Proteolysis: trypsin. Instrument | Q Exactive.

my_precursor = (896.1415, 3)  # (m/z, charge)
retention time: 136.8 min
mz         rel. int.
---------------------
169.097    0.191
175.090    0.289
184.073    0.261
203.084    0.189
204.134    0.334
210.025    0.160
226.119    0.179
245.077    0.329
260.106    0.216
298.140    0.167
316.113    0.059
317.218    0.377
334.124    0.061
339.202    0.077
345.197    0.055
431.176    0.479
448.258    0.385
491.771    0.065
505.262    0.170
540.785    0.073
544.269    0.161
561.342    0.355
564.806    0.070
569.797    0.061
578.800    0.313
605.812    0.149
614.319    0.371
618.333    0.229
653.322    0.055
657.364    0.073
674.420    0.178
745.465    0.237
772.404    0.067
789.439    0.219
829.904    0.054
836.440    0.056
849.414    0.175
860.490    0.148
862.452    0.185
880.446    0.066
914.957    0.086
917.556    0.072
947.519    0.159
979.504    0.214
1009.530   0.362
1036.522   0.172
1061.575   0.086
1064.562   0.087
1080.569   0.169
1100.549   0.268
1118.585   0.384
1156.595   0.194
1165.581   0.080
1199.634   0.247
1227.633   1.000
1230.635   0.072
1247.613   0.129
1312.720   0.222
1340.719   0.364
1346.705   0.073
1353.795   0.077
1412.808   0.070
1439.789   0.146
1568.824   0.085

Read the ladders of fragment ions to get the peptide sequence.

The precursor at m/z 896.1415 with charge 3+ has a neutral mass of 2685.403 Da.

The y series is read from the C-terminus and starts from water plus a proton (19.018):
y2 204.134: +185.116 = a gap consistent with G + K
y3 317.218: +113.084 = L/I
y4 448.258: +131.040 = M
y5 561.342: +113.084 = L/I
y6 674.420: +113.078 = L/I
y7 745.465: +71.045 = A
y8 860.490: +115.025 = a gap consistent with D
y9 947.519: +87.029 = S
y10 1061.575: +114.056 = N
y11 1118.585: +57.010 = G
y12 1247.613: +129.028 = E
Taking the last y ion from MH+ leaves 1438.80 = a gap that this step does not resolve

For the b series, read from the N-terminus and start from a proton (1.007):
b? 618.333: +617.326 = a gap that this step does not resolve
b? 862.452: +244.119 = a gap consistent with F + P, or L/I + M
b? 1009.530: +147.078 = F
b? 1156.595: +147.065 = F
b? 1227.633: +71.038 = A
b? 1340.719: +113.086 = L/I
b? 1439.789: +99.070 = V
b? 1568.824: +129.035 = E

So far the sequence reads {617.326}{244.119}FFALVEGNS{115.025}ALLML{185.116}, with masses in place of the unread parts. L = Leu or Ile.

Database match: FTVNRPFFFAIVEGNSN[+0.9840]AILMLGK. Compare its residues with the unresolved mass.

The gap of 617.326 is FTVNR, calculated 617.329.
The gap of 244.119 is PF, calculated 244.121.
The gap of 115.025 is N[+0.9840], calculated 115.027.
The gap of 185.116 is GK, calculated 185.116.
The whole peptide comes to 2685.399 Da, against 2685.403 measured.

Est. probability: 99%
Annotated peaks: 1227.63 = b10+ | 448.26 = y4+ | 1118.59 = y11+ | 317.22 = y3+ | 614.32 = b10++ | 1340.72 = b11+ | 1009.53 = b8+ | 561.34 = y5+ | 204.13 = y2+ | 578.80 = b9++ | 1199.63 = a10+ | 745.47 = y7+ | 618.33 = b5+ | 1312.72 = a11+ | 1156.60 = b9+ | 862.45 = b7+ | 674.42 = y6+ | 505.26 = b8++ | 947.52 = y9+ | 605.81 = b10-NH3++ | 860.49 = y8+ | 1439.79 = b12+ | 1247.61 = y12+ | 1061.58 = y10+ | 1568.82 = b13+ | 1346.71 = y13+ | 569.80 = b9-H2O++